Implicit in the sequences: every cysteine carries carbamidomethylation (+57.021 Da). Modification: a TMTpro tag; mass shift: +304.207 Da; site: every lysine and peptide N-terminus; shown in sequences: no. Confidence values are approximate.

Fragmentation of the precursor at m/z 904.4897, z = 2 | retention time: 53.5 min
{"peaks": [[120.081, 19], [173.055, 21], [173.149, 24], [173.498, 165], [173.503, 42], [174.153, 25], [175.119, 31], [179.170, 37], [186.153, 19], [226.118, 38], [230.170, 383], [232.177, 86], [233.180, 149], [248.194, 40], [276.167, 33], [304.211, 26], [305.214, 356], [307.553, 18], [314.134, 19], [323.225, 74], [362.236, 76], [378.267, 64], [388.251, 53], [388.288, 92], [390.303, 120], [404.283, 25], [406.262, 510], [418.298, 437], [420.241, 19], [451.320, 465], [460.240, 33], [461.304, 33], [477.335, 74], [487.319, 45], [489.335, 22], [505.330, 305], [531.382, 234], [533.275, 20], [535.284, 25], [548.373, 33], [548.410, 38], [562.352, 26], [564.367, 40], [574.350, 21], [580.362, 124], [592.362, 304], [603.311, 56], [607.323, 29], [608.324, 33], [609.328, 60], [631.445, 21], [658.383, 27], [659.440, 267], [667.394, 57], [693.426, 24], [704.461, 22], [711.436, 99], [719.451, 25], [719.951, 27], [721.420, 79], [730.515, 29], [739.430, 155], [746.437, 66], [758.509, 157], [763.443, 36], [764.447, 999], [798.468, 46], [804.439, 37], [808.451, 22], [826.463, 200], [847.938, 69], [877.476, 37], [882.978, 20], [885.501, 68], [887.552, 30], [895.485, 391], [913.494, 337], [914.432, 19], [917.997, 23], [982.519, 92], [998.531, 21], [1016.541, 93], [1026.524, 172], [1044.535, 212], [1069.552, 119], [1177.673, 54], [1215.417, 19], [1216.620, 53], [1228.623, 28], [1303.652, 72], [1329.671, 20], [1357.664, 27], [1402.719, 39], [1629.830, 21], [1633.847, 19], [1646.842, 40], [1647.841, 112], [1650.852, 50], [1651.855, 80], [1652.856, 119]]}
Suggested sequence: TVSFSSMPSEK
Confidence in the match: almost certain, 99%
Other candidates: none in contention
Mods: only the fixed ones | Formula: C67[13C]14H132N14[15N]4O25S | Intensity explained: 60% | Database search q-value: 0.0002 | Neutral mass: 1806.965 Da | Stretches of unproven order: none
Interpreted peaks: 451.320 y1, 580.362 y2, 667.394 y3, 764.447 y4, 895.485 y5, 982.519 y6, 1069.552 y7, 535.284 y7++, 1216.620 y8, 1303.652 y9, 1402.719 y10, 406.262 b1, 505.330 b2, 592.362 b3, 739.430 b4, 826.463 b5, 913.494 b6, 1044.535 b7, 1228.623 b9, 1357.664 b10, 562.352 y2-H2O, 746.437 y4-H2O, 877.476 y5-H2O, 487.319 b2-H2O, 574.350 b3-H2O, 721.420 b4-H2O, 808.451 b5-H2O, 1026.524 b7-H2O, 378.267 a1, 477.335 a2, 564.367 a3, 711.436 a4, 798.468 a5, 885.501 a6, 1016.541 a7, 1329.671 a10, 314.134 internal PSE, 120.081 imm(F), 305.214 tag ion

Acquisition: Species: Rattus norvegicus. Conditions of this sample: material: whole brain. For digestion, trypsin was used. These are HCD spectra acquired on Orbitrap Fusion.